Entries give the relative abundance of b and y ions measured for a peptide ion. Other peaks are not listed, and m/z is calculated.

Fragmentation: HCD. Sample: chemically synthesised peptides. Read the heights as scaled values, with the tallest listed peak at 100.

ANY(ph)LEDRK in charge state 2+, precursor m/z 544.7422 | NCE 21
147.113 65 y1
186.087 100 b2
303.214 72 y2
418.241 15 y3
429.117 67 b3
452.202 41 y6²⁺
509.224 77 y7²⁺
542.201 16 b4
547.283 41 y4
660.367 32 y5
671.244 12 b5
786.271 53 b6

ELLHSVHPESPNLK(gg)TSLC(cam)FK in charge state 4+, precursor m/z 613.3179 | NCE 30
147.113 8 y1
243.134 10 b2
294.181 8 y2
454.212 16 y3
499.260 9 y7²⁺
513.261 2 y12³⁺
521.769 3 b9²⁺
555.802 5 y8²⁺
565.285 10 b10²⁺
567.296 11 y4
580.309 8 b5
653.332 4 y16³⁺
654.328 34 y5
661.350 12 y10²⁺
670.833 35 b12²⁺
679.377 6 b6
699.018 4 y17³⁺
704.866 6 y11²⁺
727.375 30 b13²⁺
736.713 3 y18³⁺
755.376 100 y6
816.436 15 b7
817.914 4 y13²⁺
979.494 4 y16²⁺
997.514 21 y7
1042.532 2 b9
1129.564 5 b10

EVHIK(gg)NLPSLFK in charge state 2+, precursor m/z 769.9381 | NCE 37
147.113 43 y1
229.118 5 b2
294.181 59 y2
366.177 100 b3
407.265 8 y3
479.261 15 b4
494.297 10 y4
591.350 49 y5
655.883 15 y10²⁺
704.434 10 y6
721.399 16 b5
818.477 19 y7
835.442 12 b6
948.526 20 b7
1060.615 23 y8
1132.611 5 b9
1173.699 14 y9

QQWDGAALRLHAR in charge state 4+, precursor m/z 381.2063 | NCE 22
175.119 3 y1
246.156 2 y2
255.833 1 y6³⁺
257.124 3 b2
279.512 14 y7³⁺
303.191 9 y8³⁺
322.198 14 y9³⁺
326.704 4 y5²⁺
360.540 10 y10³⁺
383.246 30 y6²⁺
418.764 100 y7²⁺
422.567 7 y11³⁺
454.283 26 y8²⁺
482.794 37 y9²⁺
540.307 19 y10²⁺
558.231 1 b4
615.252 8 b5
633.347 3 y11²⁺
686.289 1 b6